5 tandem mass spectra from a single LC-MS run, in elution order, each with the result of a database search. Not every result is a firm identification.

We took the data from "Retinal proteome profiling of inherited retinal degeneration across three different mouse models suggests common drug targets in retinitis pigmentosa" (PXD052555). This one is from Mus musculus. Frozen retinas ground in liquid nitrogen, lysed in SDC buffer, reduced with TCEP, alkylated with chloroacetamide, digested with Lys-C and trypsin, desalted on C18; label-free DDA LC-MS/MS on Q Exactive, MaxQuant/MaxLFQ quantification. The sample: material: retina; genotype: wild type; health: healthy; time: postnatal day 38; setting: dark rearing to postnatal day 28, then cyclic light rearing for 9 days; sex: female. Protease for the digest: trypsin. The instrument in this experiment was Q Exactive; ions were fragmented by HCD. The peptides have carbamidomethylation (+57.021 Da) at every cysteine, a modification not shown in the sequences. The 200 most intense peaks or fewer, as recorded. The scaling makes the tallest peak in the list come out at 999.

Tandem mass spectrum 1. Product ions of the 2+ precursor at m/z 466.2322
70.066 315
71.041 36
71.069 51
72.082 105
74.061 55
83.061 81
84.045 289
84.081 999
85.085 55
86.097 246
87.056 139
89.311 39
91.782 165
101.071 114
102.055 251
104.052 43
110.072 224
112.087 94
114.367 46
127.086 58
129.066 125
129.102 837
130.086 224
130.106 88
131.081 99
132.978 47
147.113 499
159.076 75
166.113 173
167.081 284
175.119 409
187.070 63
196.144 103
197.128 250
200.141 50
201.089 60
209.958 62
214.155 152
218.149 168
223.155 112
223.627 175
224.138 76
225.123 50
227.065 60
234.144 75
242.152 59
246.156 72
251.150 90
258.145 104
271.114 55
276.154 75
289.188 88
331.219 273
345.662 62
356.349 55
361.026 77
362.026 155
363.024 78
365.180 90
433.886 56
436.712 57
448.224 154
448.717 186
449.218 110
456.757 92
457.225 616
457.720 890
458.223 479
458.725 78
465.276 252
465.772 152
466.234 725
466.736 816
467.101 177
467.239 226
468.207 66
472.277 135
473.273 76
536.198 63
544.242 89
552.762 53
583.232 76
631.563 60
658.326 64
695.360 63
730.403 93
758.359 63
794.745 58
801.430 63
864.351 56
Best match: unassigned

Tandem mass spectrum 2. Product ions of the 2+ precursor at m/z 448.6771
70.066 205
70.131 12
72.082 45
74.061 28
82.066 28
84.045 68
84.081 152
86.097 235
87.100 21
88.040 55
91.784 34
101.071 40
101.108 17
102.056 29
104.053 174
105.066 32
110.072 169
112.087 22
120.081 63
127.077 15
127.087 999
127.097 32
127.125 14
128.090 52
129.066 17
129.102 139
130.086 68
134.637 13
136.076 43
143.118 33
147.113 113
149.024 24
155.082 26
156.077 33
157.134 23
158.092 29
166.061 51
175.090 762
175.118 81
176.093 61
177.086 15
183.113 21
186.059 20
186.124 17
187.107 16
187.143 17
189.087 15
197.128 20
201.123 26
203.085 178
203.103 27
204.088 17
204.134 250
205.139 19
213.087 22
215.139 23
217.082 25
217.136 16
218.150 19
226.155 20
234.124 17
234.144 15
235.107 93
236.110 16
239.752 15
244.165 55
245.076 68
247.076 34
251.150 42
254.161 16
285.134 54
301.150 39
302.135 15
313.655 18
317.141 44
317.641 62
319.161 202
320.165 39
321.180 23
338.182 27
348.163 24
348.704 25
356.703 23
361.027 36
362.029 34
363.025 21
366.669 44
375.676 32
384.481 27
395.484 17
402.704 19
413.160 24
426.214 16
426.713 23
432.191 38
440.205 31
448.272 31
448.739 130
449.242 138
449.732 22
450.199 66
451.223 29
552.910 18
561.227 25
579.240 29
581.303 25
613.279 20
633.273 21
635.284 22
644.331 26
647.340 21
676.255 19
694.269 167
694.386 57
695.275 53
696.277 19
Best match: no peptide assigned

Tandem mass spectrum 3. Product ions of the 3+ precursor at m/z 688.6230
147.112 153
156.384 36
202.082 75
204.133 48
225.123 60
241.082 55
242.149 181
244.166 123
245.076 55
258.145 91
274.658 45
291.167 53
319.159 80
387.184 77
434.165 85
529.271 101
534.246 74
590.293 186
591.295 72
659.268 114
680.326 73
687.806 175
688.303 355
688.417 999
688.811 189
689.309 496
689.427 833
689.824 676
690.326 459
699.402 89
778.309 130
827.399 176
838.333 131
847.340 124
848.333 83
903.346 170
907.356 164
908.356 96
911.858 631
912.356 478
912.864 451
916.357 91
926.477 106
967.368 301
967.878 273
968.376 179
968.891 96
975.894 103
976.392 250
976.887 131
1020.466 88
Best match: IQEEREDEQEEDEEEK - 90%
Explained intensity: 38%
Backbone bonds with an ion: 7 of 15
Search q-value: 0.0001
Protein match: Cyclic nucleotide-gated channel beta-1 (Cngb1, E1AZ71)
Position in protein: 377-392
Peak assignments: 147.11 -> y1+, 225.12 -> b2-NH3+, 242.15 -> b2+, 245.08 -> internal ED, 258.15 -> y2-H2O+, 387.18 -> y3-H2O+, 534.25 -> y4+, 778.31 -> y6+, 838.33 -> y13-H2O++, 847.34 -> y13++, 903.35 -> y14-NH3++, 907.36 -> y7+, 908.36 -> y7+ 13C, 911.86 -> y14++, 912.36 -> y14++ 13C, 912.86 -> y14++ 13C2, 967.37 -> y15-NH3++, 967.88 -> y15-NH3++ 13C, 968.38 -> y15-NH3++ 13C2, 975.89 -> y15++

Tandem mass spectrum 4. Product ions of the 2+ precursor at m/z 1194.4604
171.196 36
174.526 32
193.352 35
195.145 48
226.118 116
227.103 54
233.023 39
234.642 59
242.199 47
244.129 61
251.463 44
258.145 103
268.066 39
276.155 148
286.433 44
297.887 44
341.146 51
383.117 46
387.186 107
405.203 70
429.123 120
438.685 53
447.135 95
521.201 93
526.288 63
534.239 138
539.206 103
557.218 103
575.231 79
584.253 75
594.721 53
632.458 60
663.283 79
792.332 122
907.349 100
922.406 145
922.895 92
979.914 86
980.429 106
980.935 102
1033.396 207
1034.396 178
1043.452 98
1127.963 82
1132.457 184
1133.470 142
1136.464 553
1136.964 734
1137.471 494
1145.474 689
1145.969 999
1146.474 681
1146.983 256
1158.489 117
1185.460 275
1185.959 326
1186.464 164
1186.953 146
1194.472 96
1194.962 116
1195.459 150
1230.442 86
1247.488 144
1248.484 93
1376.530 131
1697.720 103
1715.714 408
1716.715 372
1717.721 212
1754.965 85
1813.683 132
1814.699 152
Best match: unknown

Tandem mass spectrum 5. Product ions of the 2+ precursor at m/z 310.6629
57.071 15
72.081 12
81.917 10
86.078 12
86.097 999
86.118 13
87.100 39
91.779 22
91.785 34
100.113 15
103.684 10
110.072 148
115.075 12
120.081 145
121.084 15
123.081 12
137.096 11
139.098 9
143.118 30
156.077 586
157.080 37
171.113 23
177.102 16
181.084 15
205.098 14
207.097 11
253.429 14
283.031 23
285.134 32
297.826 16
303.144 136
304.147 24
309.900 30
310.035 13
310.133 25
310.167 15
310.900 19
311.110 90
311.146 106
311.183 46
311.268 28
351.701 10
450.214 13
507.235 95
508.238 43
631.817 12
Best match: no confident match